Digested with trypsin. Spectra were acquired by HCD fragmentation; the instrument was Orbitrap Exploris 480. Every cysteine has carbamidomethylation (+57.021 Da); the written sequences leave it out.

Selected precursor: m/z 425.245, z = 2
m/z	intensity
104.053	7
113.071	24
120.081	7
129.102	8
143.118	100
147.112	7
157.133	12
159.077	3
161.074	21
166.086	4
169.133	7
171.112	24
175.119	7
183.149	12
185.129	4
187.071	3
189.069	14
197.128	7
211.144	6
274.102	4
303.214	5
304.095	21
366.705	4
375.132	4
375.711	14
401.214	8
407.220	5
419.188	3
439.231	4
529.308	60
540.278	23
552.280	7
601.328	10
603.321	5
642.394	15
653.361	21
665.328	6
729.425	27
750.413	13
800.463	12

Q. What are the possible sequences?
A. VPLTTYR
Match probability: 99%

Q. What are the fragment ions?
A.
y1	175.119
y3	439.231
y4	540.278
y5	653.361
y6	750.413
y6(2+)	375.711
b2	197.128
y6-18(2+)	366.705
a2	169.133
Another precursor seems to contribute: AVGMDASLPERK (3+), giving y1 147.112, b2 171.112, y2 303.214, y4 529.308, y5 642.394, y6 729.425, y7 800.463